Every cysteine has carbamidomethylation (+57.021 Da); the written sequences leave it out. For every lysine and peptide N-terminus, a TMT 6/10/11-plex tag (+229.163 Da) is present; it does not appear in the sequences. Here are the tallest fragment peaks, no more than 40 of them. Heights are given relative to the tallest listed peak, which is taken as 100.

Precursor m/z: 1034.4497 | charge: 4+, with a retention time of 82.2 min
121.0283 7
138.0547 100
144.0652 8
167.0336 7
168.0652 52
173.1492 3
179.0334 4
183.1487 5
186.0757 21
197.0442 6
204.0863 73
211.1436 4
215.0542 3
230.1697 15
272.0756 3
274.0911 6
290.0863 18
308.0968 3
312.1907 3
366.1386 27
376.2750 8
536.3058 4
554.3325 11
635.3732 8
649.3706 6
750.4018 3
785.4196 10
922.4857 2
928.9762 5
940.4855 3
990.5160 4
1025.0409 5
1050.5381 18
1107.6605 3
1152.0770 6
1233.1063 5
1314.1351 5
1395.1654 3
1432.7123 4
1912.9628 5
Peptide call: NSSLCALCIGSEK plus an N-glycan near 2238 Da; its composition is open
Posterior probability: 90%
Next best: none in contention
Neutral mass: 4133.770 Da
Peak annotations: 376.28 [y1 +K], 649.37 [y4 +GSE], 922.49 [y6 +CI], 138.05 [oxonium HexNAc fragment], 144.07 [oxonium HexNAc fragment], 168.07 [oxonium HexNAc-2H2O], 186.08 [oxonium HexNAc-H2O], 204.09 [oxonium HexNAc], 274.09 [oxonium NeuAc-H2O], 366.14 [oxonium HexHexNAc], 1050.54 [Y1 2+], 1152.08 [Y2 2+], 1233.11 [Y3 2+], 1314.14 [Y4 2+], 1395.17 [Y5 2+], 230.17 [intact tag]

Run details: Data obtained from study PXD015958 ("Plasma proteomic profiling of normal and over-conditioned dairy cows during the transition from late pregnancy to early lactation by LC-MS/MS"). In terms of species, the sample is from Bos taurus. The study asks how the plasma proteome of dairy cows changes during the transition from late pregnancy to early lactation, and whether it differs between over-conditioned (high body condition score) and normal cows. Plasma from 5 cows per group at days -49, +7 and +21 relative to calving was measured by TMT 10plex quantitative proteomics, with a pooled internal standard in each plex. The sample: strain: Holstein; material: blood plasma. The sample was digested using trypsin. MS used: Q Exactive Plus.